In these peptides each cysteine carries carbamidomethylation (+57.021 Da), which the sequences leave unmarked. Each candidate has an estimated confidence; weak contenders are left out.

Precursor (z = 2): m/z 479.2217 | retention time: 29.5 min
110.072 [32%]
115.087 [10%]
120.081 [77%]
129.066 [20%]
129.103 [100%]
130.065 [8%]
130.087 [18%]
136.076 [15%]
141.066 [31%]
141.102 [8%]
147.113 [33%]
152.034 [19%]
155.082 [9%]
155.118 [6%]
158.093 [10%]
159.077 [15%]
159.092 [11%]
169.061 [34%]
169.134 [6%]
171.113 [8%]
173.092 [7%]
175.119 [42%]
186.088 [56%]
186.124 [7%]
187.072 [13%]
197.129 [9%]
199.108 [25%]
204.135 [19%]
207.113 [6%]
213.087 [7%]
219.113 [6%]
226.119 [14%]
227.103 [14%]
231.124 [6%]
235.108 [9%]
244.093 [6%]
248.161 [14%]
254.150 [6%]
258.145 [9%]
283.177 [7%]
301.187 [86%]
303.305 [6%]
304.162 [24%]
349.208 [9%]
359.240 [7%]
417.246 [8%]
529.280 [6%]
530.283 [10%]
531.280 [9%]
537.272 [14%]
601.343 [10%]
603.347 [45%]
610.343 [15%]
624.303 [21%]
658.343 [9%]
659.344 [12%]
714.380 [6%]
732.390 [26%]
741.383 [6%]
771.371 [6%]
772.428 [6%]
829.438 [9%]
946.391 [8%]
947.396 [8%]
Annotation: 120.081 [imm. F], 129.103 [y1-H2O], 130.087 [y1-NH3], 147.113 [y1], 159.077 [a2], 169.061 [b2-H2O], 187.072 [b2], 248.161 [y2], 349.208 [y3], 537.272 [y5], 624.303 [y6], 771.371 [y7]
Ranking:
  ADFSGMTTK | 99%
Modifications: none | Calculated mass: 956.4273 Da | Intensity explained: 32% | Cleavages seen: 6 of 8 | Protein match: Serpin B8 (Serpinb8, O08800) | Taxon: Mus musculus | Residues the ladder does not order: A1-D2, G5-M6

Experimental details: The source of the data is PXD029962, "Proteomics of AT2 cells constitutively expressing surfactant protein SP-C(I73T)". The biological source of the sample is Mus musculus. Recorded for this sample: strain: C57BL/6J; material: isolated lung alveolar type 2 cells; genotype: wild type (WT/CreERT). The proteins underwent trypsin digestion. Spectra were acquired by HCD fragmentation; the instrument was Q Exactive HF.